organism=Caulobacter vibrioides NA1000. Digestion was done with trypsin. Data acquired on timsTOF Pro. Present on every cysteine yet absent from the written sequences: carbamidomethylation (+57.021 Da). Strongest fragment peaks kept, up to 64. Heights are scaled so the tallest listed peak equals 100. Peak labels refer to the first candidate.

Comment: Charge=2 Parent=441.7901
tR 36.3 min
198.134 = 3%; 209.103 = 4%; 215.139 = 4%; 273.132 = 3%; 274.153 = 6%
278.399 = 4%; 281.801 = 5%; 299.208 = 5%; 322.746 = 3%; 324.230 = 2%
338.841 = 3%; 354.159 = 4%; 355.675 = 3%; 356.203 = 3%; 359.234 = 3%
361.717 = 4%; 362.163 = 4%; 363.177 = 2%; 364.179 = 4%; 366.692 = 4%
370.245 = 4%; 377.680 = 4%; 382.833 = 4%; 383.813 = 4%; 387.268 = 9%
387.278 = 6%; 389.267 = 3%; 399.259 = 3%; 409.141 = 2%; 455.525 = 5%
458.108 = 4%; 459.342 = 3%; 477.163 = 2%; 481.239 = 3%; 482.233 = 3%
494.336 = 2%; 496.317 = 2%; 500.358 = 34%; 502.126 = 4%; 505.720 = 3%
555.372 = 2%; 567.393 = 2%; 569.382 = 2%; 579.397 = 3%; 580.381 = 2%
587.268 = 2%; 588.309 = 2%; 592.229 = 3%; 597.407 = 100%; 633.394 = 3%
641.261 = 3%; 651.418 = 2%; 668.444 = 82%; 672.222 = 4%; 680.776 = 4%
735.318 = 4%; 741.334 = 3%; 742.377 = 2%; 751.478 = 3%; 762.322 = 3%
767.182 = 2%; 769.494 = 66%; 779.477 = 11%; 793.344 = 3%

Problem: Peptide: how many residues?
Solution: 8 residues.

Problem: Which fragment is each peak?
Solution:
387.268  y3 +LVR
500.358  y4 +L
597.407  y5 +P
299.208  y5^2+
668.444  y6 +A
769.494  y7 +T
215.139  b2 +LT
496.317  b5 +APL
370.245  y3-NH3
580.381  y5-NH3
651.418  y6-NH3
751.478  y7-H2O
324.230  internal PLL

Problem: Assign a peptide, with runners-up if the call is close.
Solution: LTAPLLVR 99%

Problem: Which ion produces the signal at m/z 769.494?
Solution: m/z 769.494 is due to y7, that is, the last 7 residues (TAPLLVR), charge 1+.

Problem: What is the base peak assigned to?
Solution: Peak m/z 597.407 -> y5: the last 5 residues (PLLVR), charge 1+.

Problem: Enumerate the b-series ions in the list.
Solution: b2 and b5.